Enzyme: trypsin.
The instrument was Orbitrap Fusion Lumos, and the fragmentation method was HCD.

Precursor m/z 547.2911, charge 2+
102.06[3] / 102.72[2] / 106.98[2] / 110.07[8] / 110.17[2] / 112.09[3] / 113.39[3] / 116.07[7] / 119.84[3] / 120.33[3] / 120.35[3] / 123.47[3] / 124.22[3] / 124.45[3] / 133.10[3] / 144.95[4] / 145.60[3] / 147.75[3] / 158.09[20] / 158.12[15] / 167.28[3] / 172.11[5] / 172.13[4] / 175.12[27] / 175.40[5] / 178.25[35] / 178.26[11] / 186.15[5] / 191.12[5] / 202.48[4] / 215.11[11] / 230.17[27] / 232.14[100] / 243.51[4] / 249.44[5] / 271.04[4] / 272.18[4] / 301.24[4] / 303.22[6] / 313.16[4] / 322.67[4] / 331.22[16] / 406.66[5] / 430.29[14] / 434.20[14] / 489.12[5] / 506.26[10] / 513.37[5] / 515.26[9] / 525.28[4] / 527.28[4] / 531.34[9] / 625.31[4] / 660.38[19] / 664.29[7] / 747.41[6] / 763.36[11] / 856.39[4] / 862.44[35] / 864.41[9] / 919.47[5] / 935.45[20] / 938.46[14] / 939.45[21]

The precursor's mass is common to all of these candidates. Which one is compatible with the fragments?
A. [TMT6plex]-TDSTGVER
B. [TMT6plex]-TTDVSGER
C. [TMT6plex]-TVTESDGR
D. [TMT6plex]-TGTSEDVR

(C)
Matches among the b and y ions: 4 for A, 4 for B, 12 for C and 4 for D.

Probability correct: 99%
What each peak is:
102.06 → imm. E
112.09 → imm. R-NH3
158.09 → y1-NH3
175.12 → y1
215.11 → y2-NH3
230.17 → tag ion
232.14 → y2
303.22 → a1
331.22 → b1
430.29 → b2
434.20 → y4
531.34 → b3
660.38 → b4
664.29 → y6
747.41 → b5
763.36 → y7
862.44 → b6
919.47 → b7